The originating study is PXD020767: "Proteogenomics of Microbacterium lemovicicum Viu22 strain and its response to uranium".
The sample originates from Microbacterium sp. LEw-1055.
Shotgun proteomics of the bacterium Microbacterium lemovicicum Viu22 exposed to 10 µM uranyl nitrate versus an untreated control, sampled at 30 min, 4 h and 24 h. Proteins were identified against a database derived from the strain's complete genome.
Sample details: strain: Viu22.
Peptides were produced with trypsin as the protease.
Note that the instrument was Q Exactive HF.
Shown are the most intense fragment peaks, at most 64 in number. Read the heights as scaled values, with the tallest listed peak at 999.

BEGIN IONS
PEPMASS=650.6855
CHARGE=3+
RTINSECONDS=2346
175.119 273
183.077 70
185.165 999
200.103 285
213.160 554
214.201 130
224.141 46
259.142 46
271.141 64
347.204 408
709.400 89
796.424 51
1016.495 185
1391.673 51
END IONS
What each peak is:
185.165 a2
213.160 b2
347.204 y3
200.103 internal AQ
175.119 y1
1016.495 y10
709.400 b14++
271.141 internal AQA
259.142 y2-NH3
Suggested sequence: VIAQATPPRPTTSPADATR
Match probability: 90%
Precursor mass error: +0.8 ppm
Intensity explained: 89%
Cleavages seen: 5 of 18
Observed mass: 1949.035 Da
Order taken from the database: V1-I2, A3-R9, P10-P14, A15-D16, A17-T18